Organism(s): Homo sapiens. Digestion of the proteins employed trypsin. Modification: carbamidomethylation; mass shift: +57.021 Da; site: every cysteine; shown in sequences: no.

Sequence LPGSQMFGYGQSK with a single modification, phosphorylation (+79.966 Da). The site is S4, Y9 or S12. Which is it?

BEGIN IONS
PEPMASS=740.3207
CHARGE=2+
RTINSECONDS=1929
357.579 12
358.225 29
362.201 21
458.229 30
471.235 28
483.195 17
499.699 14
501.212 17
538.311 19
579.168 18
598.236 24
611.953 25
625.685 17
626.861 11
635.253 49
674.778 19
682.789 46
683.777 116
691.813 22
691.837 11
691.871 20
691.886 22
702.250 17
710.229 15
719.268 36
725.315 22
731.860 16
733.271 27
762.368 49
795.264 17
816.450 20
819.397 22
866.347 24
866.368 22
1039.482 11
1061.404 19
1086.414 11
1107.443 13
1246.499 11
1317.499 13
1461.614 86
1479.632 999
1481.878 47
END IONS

The modification is on Y9: LPGSQMFGY[Phospho]GQSK. Judged by y3 at 362.201, b9 at 1061.404 and b11 at 1246.499, the fit is to Y9 and not to S12. Ion evidence (y6 at 719.268 and y7 at 866.347) fits Y9, not S4.

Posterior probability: 0.98
Peaks accounted for: 362.201 is y3, 598.236 is y10-NH3^2, 635.253 is y11^2, 674.778 is y12-H2O^2, 683.777 is y12^2, 702.250 is y6-NH3, 719.268 is y6, 866.347 is y7, 1061.404 is b9, 1107.443 is y9-H2O, 1246.499 is b11, 1479.632 is parent